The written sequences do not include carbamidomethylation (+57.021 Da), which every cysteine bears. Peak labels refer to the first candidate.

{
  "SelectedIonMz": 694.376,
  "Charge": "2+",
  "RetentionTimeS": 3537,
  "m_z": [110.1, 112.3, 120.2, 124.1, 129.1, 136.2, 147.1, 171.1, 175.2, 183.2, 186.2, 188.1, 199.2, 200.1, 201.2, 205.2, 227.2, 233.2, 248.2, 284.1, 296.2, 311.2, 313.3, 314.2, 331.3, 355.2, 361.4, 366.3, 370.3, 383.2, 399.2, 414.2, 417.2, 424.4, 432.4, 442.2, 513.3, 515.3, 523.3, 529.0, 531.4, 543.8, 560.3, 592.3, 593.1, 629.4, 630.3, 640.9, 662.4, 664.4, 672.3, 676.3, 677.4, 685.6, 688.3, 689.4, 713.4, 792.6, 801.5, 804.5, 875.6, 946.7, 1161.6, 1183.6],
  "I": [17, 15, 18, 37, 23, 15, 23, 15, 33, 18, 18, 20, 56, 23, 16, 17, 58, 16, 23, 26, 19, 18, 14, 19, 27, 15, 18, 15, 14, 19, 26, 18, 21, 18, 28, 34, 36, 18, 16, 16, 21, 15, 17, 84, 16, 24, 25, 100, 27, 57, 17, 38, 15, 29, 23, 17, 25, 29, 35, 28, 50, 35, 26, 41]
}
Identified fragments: y1 = 147.1; y2 = 248.2; y3 = 361.4; y4 = 432.4; y5 = 531.4; y7 = 689.4; y8 = 804.5; y9 = 875.6; y10 = 946.7; y12 = 1161.6; b2 = 227.2; b3 = 314.2; b4 = 442.2; b5 = 513.3; y1-H2O = 129.1; b3-H2O = 296.2; a1 = 112.3; a2 = 199.2; a4 = 414.2; prec-H2O²⁺ = 685.6
Suggested sequence: [Delta:H(2)C(2)]-LSSQAADSAVAITK
Confidence: 85%
Close rivals: something unlisted (confidence 15%)
Mods: an acetaldehyde adduct on the N-terminus; Organism: Salmonella phage; Observed mass: 1386.737 Da; Order not fixed by the main ion series: L1-S2, S8-A9

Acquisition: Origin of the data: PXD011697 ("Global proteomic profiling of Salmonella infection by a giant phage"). The sample analysed here came from Salmonella phage SPN3US. Conditions of this sample: material: cells; medium: M9CA medium with glucose. Proteolysis: trypsin. Instrument for these spectra: Orbitrap Fusion Lumos. Fragment tolerance: 0.5 m/z.